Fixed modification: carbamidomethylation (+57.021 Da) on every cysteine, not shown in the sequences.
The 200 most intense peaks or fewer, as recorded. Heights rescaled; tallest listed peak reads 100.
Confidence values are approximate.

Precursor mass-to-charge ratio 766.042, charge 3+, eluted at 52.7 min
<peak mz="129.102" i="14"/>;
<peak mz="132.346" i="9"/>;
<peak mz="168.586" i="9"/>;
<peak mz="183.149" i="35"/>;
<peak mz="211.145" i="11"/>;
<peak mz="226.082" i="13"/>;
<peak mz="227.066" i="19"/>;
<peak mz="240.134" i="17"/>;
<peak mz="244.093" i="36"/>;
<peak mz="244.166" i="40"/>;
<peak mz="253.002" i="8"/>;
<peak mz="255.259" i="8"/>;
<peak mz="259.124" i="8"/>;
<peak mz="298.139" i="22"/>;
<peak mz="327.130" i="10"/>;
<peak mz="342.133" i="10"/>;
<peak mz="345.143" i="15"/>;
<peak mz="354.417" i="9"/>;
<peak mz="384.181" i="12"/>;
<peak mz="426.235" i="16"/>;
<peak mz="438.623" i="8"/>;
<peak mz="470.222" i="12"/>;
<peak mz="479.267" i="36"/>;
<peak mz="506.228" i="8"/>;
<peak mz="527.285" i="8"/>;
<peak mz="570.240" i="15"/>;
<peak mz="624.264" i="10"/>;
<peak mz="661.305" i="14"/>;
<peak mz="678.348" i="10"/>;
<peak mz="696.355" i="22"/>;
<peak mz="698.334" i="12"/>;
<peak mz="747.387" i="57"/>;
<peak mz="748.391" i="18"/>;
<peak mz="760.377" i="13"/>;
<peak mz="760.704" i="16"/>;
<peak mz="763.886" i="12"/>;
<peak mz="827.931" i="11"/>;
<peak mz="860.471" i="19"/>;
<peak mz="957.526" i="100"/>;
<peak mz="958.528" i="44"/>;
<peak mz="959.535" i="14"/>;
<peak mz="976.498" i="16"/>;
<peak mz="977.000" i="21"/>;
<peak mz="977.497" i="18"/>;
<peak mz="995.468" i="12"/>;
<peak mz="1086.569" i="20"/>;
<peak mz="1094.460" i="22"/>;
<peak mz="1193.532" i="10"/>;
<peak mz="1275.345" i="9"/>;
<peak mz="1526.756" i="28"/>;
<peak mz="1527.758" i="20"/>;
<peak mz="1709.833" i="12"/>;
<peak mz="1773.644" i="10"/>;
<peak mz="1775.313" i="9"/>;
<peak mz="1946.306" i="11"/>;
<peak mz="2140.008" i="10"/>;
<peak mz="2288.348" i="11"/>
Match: QDTPAEKPEDVEPITETTAPK
Reliability: 0.90
Modified residues: none; Calculated mass: 2295.1118 Da; Matched intensity: 76%; Source protein: Titin homolog (LOC113500926, A0A7E5WB68); Position in protein: 2085-2105; Protein's organism: Trichoplusia ni; Observed mass: 2295.104 Da; Residues the ladder does not order: Q1-D2, P4-E6, P8-V11, T15-A19, P20-K21
Ion assignments:
957.526: y9
747.387: y7
958.528: y9 iso1
244.166: y2
244.093: b2
479.267: y9²⁺
183.149: int PI-CO
1526.756: y14
298.139: int PAE
1094.460: b10-NH3
977.000: y18²⁺ iso1
1527.758: y14 iso1
1086.569: y10
860.471: y8
227.066: b2-NH3
977.497: y18²⁺ iso2
748.391: y7 iso1
426.235: int PAEK
976.498: y18²⁺
345.143: b3
570.240: int PEDVE
129.102: y1-H2O
661.305: b12-H2O²⁺
959.535: y9 iso2
226.082: b2-H2O
760.377: precursor-NH3³⁺
470.222: int KPED
763.886: y14²⁺
827.931: y15²⁺
211.145: int PI
1193.532: b11-NH3
342.133: int PED
624.264: b6-H2O
327.130: b3-H2O

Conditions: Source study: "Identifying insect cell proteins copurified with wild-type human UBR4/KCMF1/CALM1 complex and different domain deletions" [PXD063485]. The specimen is from Trichoplusia ni. Experimental condition: strain: High Five cells; material: purified recombinant human UBR4/KCMF1/CALM1 complex with copurified insect proteins; extract: HisTrap affinity and size-exclusion purification. Protease: trypsin. Instrument: Orbitrap Exploris 480 (fragmentation by HCD).